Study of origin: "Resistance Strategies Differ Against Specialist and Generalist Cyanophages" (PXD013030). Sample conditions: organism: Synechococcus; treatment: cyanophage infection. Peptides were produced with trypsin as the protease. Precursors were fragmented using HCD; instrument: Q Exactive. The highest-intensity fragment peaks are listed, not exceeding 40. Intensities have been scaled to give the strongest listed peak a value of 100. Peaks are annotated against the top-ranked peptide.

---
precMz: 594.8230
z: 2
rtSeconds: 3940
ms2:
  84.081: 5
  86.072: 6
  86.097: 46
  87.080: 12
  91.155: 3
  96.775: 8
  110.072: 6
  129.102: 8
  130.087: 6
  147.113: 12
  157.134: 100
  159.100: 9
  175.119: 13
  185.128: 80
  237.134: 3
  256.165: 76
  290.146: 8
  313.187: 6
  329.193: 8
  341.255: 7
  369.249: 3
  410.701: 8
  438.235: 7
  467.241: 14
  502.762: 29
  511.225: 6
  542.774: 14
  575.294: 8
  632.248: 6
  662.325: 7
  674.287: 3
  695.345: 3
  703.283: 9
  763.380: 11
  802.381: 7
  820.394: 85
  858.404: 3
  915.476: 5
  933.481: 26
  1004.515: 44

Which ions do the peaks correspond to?
147.11  y1
438.24  y4
575.29  y5
662.33  y6
763.38  y7
820.39  y8
410.70  y8²⁺
933.48  y9
467.24  y9²⁺
1004.52  y10
502.76  y10²⁺
185.13  b2
256.17  b3
369.25  b4
129.10  y1-H2O
130.09  y1-NH3
802.38  y8-H2O
915.48  y9-H2O
157.13  a2
341.26  a4
84.08  imm. K-NH3
86.10  imm. L/I
110.07  imm. H

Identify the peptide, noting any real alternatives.
AIAIGTSHGAYK [0.99]

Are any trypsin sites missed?
None.

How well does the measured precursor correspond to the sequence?
Taking 594.8222 as the calculated m/z, the error equals +1.3 ppm.

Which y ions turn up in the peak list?
y1, y4, y5, y6, y7, y8, y9 and y10.